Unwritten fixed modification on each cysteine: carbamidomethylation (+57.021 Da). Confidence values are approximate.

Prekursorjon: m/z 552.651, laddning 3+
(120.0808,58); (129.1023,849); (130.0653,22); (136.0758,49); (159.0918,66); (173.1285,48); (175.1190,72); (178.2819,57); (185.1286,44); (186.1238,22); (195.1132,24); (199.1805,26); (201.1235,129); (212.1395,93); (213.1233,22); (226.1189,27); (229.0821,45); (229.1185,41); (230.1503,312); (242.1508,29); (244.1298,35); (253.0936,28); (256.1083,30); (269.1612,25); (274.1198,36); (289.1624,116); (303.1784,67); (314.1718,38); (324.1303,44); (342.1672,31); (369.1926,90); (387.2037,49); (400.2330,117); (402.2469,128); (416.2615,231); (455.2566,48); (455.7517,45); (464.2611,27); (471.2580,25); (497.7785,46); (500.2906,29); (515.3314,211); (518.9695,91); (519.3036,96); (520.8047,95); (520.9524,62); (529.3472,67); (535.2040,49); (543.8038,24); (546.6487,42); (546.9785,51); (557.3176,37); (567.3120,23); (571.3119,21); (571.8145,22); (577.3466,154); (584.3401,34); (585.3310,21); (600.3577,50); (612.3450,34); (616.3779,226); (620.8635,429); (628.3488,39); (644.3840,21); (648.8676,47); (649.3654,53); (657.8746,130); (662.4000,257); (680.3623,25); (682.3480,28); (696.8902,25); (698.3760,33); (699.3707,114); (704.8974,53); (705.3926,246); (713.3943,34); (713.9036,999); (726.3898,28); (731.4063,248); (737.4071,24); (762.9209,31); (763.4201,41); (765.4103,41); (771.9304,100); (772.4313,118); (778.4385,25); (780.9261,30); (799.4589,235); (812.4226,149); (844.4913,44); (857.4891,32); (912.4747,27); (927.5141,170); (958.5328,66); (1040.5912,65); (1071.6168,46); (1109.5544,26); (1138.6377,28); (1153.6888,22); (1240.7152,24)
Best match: TKWSLLQHFLLGGR - 99%
Modifications: none | Formula: C78H122N22O18 | Matched intensity: 54% | Cleavages seen: 12 of 13 | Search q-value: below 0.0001 | Protein match: Probable C-mannosyltransferase DPY19L2 (Dpy19l2, P0CW70) | Neutral mass: 1654.931 Da
Assigned peaks: 175.1190 [y1], 289.1624 [y3], 402.2469 [y4], 515.3314 [y5], 662.4000 [y6], 799.4589 [y7], 400.2330 [y7++], 927.5141 [y8], 464.2611 [y8++], 520.8047 [y9++], 1153.6888 [y10], 577.3466 [y10++], 1240.7152 [y11], 620.8635 [y11++], 713.9036 [y12++], 518.9695 [y13+++], 230.1503 [b2], 857.4891 [b7], 497.7785 [b8++], 571.3119 [b9++], 455.7517 [y8-NH3++], 612.3450 [y11-NH3++], 704.8974 [y12-H2O++], 705.3926 [y12-NH3++], 212.1395 [b2-H2O], 213.1233 [b2-NH3], 546.6487 [p-H2O+++], 546.9785 [p-NH3+++], 173.1285 [internal SL-CO], 201.1235 [internal SL], 242.1508 [internal LQ], 256.1083 [internal WS-H2O], 274.1198 [internal WS], 369.1926 [internal WSL-H2O], 387.2037 [internal WSL], 500.2906 [internal WSLL], 120.0808 [immonium F], 159.0918 [immonium W], 519.3036 [y13+++ isotope], 571.8145 [b9++ isotope]

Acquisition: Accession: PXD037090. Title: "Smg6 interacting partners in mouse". The sample is from Mus musculus. Sample details: material: chromatoid body from testis; genotype: control (Smg6 floxed, Ngn3-Cre negative); extract: DDX4 immunoprecipitation (chromatoid body isolation). The enzyme used for digestion was trypsin. Instrument: LTQ Orbitrap Elite; fragmentation: HCD.